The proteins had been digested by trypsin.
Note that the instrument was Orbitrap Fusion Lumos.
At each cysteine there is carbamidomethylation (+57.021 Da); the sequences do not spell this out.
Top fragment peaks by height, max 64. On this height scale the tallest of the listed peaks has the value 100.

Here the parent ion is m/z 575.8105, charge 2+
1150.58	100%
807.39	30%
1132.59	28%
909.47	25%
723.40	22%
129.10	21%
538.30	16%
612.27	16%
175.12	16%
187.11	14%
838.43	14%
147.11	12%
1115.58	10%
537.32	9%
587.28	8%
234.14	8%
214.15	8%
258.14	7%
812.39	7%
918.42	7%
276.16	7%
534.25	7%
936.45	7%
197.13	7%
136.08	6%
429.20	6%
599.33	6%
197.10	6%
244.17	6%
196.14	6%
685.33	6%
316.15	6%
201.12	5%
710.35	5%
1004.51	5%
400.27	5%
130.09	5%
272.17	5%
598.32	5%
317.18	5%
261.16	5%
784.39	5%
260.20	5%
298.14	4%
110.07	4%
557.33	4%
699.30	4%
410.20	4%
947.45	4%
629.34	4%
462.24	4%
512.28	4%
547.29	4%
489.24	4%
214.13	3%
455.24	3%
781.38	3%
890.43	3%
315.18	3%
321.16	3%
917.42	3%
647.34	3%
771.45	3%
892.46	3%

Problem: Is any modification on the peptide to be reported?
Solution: No, none to report.

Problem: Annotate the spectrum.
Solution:
129.10,y1-H2O
130.09,y1-NH3
147.11,y1
214.15,a2
244.17,y2
400.27,y3
410.20,b4-H2O
455.24,y7 2+
537.32,y4
723.40,y5
838.43,y6
890.43,b7-NH3
909.47,y7
1004.51,b8

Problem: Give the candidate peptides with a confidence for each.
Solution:
1) QLADWHRPK (confidence 0.99)

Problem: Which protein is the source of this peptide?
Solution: Hcy-binding domain-containing protein (g.17143, A0A1B6GB51, Cuerna arida), residues 138 to 146.

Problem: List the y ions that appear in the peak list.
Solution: y1, y2, y3, y4, y5, y6 and y7.

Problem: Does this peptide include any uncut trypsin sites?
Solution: None were missed.

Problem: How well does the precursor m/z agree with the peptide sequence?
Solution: The m/z should be 575.8094 in theory, so the error is +1.8 ppm.